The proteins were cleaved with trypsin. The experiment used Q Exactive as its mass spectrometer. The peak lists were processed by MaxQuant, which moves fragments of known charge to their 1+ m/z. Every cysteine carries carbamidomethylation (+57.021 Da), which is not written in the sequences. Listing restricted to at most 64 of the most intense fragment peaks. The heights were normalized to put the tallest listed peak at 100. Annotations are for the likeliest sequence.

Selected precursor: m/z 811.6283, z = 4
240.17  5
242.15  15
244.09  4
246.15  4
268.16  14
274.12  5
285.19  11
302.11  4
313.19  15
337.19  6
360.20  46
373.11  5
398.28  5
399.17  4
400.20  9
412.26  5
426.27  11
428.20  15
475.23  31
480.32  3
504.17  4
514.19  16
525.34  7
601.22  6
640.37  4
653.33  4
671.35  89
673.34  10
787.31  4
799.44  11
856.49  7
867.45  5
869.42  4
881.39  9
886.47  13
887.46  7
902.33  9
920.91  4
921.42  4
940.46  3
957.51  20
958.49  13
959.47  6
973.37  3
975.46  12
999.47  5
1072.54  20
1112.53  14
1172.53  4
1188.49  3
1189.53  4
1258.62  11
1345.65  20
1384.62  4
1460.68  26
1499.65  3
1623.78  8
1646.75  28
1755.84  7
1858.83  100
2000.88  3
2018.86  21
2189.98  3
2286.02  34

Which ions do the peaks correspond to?
242.15 b3 | 246.15 y2 | 268.16 internal PGL | 274.12 internal LC | 285.19 a4 | 302.11 internal DW | 313.19 b4 | 360.20 y3 | 373.11 internal CPD | 398.28 a5 | 399.17 internal PDW | 412.26 internal SKPV | 426.27 b5 | 428.20 internal PGLC | 475.23 y4 | 504.17 internal DWDS | 514.19 internal PDWD | 525.34 b6 | 601.22 internal PDWDS | 640.37 b7 | 671.35 y6 | 787.31 internal PDWDSW | 799.44 y7 | 869.42 b9-H2O | 881.39 y15²⁺ | 886.47 y8 | 920.91 y16-H2O²⁺ | 940.46 b10-H2O | 957.51 y9 | 1072.54 y10 | 1112.53 b12 | 1258.62 y11 | 1345.65 y12 | 1460.68 y13 | 1646.75 y14 | 1858.83 y16 | 2018.86 y17 | 2286.02 y20

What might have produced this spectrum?
ALGALVDSCAPGLCPDWDSWDASKPVN(deam)NAR, probability 0.90 / ALGALVDSCAPGLCPDWDSWDASKPVNN(deam)AR, probability 0.05
The site of the modification is ambiguous.

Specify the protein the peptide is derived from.
Filamin A (Flna, A0A8I5ZV49), residues 197 to 226.

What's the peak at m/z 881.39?
At m/z 881.39: y15²⁺, corresponding to the last 15 residues (DWDSWDASKPVNNAR), charge 2+.

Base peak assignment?
That's y16 at m/z 1858.83, in other words the last 16 residues (PDWDSWDASKPVNNAR), charge 1+.

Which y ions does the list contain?
y2, y3, y4, y6, y7, y8, y9, y10, y11, y12, y13, y14, y15, y16, y17 and y20.